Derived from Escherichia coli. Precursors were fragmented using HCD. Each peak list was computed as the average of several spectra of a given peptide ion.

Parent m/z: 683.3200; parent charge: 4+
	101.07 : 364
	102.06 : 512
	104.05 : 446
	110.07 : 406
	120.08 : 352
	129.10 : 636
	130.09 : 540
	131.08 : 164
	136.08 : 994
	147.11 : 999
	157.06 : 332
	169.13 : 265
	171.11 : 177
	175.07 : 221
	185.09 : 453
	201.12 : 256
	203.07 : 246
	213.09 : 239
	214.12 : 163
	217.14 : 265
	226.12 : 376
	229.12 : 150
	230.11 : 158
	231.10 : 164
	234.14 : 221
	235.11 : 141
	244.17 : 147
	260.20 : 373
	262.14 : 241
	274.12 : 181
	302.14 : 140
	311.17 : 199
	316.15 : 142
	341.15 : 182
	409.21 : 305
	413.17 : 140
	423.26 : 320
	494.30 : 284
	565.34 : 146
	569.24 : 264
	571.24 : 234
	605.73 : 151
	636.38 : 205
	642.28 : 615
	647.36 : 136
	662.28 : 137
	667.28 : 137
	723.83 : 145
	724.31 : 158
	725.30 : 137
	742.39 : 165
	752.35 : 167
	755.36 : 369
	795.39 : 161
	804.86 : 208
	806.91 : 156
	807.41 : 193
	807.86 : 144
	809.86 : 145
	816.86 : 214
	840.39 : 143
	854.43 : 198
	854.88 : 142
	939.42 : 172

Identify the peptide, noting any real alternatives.
DPQTEAIVMIGEIGGSAEEEAAAYIK and a potassium ion in place of a proton (+37.956 Da), position not fixed by the fragments
Match confidence: secure, 99%
Next best: nothing close

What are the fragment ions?
101.07  imm(Q)
102.06  imm(E)
104.05  imm(M)
129.10  y1-H2O
130.09  y1-NH3
136.08  imm(Y)
147.11  y1
171.11  int. IG
185.09  a2
213.09  b2
214.12  int. AAA
226.12  int. PQ
230.11  int. QT
231.10  int. TE
235.11  int. AY
260.20  y2
302.14  int. TEA
341.15  b3
423.26  y3
494.30  y4
565.34  y5
571.24  b5
636.38  y6
642.28  b6
667.28  y13²⁺
723.83  y14²⁺
755.36  b7
807.86  y16-H2O²⁺
816.86  y16²⁺
854.43  b8

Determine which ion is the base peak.
What appears at m/z 147.11 is y1, namely the last residue (K), charge 1+.